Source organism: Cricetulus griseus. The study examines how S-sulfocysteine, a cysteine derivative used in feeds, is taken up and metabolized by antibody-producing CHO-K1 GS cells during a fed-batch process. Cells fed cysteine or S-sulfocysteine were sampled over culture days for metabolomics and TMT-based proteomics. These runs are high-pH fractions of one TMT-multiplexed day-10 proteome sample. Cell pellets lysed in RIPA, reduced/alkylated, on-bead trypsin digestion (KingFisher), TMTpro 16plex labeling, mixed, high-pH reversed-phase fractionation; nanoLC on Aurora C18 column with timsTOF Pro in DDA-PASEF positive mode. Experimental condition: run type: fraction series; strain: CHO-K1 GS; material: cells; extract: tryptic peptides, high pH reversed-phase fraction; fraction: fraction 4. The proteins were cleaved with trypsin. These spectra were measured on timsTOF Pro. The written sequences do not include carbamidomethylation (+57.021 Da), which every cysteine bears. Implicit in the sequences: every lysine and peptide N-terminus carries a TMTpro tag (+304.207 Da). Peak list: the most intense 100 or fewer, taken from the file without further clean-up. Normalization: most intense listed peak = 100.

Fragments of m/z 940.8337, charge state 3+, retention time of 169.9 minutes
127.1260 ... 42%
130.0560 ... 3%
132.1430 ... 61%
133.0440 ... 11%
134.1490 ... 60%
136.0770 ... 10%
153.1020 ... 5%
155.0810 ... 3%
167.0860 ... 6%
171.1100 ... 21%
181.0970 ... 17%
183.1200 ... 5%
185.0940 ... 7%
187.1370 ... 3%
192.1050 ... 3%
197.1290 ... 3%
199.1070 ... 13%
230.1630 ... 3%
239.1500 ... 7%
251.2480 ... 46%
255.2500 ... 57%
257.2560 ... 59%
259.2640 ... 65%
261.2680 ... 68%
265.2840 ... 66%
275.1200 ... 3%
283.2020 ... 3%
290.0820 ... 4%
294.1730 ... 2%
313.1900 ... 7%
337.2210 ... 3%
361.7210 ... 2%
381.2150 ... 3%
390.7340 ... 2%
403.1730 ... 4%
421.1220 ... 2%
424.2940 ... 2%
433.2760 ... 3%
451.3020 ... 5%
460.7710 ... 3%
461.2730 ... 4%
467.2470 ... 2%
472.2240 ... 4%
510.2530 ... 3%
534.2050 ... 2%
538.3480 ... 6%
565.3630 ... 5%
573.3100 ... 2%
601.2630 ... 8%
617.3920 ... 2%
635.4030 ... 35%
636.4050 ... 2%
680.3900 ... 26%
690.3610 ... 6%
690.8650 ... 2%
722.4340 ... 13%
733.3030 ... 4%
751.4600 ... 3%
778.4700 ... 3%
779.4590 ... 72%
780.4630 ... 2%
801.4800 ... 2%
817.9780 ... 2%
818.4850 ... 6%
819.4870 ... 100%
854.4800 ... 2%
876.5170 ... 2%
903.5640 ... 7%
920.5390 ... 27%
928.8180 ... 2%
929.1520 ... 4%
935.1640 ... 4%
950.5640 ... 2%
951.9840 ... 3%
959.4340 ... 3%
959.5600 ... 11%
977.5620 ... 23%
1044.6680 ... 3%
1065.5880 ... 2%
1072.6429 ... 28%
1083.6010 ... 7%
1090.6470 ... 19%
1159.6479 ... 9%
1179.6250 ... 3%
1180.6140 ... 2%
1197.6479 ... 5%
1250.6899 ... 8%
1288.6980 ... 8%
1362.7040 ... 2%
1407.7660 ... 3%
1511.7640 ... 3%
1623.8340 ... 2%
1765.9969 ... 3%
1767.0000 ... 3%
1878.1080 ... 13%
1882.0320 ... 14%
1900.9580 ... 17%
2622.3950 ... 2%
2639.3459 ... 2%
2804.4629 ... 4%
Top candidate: FIDVPTLCEMLNYTPSPSK (prob. 99%)
Chemical formula: C115[13C]14H204N24[15N]4O37S2
Precursor error: +2.1 ppm
Cleavages seen: 14 of 18
Precursor neutral mass: 2819.479 Da
Residues the ladder does not order: F1-I2, E9-L11, S18-K19
Peak identities:
m/z 538.3480: y2
m/z 635.4030: y3
m/z 722.4340: y4
m/z 361.7210: y4 2+
m/z 819.4870: y5
m/z 920.5390: y6
m/z 460.7710: y6 2+
m/z 1083.6010: y7
m/z 1197.6479: y8
m/z 565.3630: b2
m/z 680.3900: b3
m/z 779.4590: b4
m/z 876.5170: b5
m/z 977.5620: b6
m/z 1090.6470: b7
m/z 1250.6899: b8
m/z 1623.8340: b11
m/z 1900.9580: b13
m/z 617.3920: y3-H2O
m/z 801.4800: y5-H2O
m/z 1065.5880: y7-H2O
m/z 1179.6250: y8-H2O
m/z 1180.6140: y8-NH3
m/z 959.5600: b6-H2O
m/z 1072.6429: b7-H2O
m/z 424.2940: a1
m/z 751.4600: a4
m/z 935.1640: precursor-NH3 3+
m/z 181.0970: int(PT-H2O)
m/z 197.1290: int(VP)
m/z 199.1070: int(PT)
m/z 290.0820: int(CE)
m/z 421.1220: int(CEM)
m/z 472.2240: int(PTLC)
m/z 534.2050: int(LCEM)
m/z 601.2630: int(PTLCE)
m/z 133.0440: imm. C(cam)
m/z 136.0770: imm. Y
m/z 127.1260: reporter
m/z 132.1430: reporter
m/z 134.1490: reporter
m/z 636.4050: y3 13C
m/z 780.4630: b4 13C